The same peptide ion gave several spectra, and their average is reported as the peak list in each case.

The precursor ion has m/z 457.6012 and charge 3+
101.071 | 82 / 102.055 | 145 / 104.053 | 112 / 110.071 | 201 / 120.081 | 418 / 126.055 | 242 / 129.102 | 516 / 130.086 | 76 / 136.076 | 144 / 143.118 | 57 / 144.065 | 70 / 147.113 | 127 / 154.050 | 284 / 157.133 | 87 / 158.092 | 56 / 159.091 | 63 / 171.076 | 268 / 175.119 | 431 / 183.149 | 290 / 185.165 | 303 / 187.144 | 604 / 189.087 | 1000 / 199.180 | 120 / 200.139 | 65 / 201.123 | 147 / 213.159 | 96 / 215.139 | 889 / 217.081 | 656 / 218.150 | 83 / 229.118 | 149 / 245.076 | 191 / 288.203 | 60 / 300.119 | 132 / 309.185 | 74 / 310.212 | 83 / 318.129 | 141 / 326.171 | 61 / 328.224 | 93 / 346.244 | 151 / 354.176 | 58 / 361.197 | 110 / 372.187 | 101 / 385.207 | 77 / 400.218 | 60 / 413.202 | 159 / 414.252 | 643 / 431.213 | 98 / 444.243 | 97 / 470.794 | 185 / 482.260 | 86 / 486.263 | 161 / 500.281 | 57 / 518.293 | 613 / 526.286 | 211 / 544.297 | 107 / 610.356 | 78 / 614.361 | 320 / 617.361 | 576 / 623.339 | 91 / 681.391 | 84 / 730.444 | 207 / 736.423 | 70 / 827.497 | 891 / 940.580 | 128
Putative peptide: SETLLPLVGDKAK (near certain)
Chemical formula: C61H107N15O20
Theoretical neutral mass: 1369.7817 Da
Bonds covered: 10 of 12
Protein's organism: Escherichia coli
Assignments:
Imm-E 102.055
y1-H2O 129.102
y1-NH3 130.086
y1 147.113
int(LV-CO) 185.165
int(TL-CO) 187.144
a2 189.087
y2-H2O 200.139
y2-NH3 201.123
int(LV) 213.159
int(TL) 215.139
b2 217.081
y2 218.150
b3-H2O 300.119
y6^2 309.185
int(PLV) 310.212
b3 318.129
int(TLL) 328.224
y3 346.244
int(GDKA) 372.187
int(LVGD) 385.207
int(VGDK) 400.218
b4-H2O 413.202
y8^2 414.252
b4 431.213
y4-NH3 444.243
y9^2 470.794
int(PLVGD) 482.260
y5-H2O 500.281
y5 518.293
b5-H2O 526.286
b5 544.297
int(PLVGDK) 610.356
y6 617.361
b6-H2O 623.339
y7 730.444
b7-H2O 736.423
y8 827.497
y9 940.580

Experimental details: Sample source (organism): Escherichia coli. Fragmentation: HCD.